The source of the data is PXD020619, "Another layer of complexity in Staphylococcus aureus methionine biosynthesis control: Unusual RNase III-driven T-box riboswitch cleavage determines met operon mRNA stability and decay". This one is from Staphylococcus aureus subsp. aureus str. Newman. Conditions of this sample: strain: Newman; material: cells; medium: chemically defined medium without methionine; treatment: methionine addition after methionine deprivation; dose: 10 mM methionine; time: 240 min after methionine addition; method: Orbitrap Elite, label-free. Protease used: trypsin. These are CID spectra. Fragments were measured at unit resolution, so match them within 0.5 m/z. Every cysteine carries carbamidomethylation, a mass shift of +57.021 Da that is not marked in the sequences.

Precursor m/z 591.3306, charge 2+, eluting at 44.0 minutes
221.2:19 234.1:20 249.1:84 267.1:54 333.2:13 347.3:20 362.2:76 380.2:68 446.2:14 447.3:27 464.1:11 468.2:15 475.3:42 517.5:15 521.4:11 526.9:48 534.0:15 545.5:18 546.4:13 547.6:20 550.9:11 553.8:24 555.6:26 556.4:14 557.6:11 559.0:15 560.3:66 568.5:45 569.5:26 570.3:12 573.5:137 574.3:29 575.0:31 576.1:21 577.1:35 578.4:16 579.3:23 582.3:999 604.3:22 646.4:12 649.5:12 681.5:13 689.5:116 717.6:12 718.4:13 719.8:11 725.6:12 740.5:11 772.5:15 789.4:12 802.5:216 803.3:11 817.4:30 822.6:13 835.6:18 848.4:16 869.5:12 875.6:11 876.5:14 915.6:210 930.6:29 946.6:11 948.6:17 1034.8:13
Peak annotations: y3 +ISK 347.3, y5 +NV 560.3, y6 +E 689.5, y7 +I 802.5, y8 +I 915.6, y9++ +H 526.9, b2 +EH 267.1, b3 +I 380.2, b2-H2O 249.1, b3-H2O 362.2, b4-H2O 475.3, b5-H2O 604.3, b7-H2O 817.4, b8-H2O 930.6, precursor-H2O++ 582.3, y7 13C 803.3
Candidate sequences:
* EHIIENVISK (99%)
Chemical formula: C52H88N14O17
Neutral mass: 1180.647 Da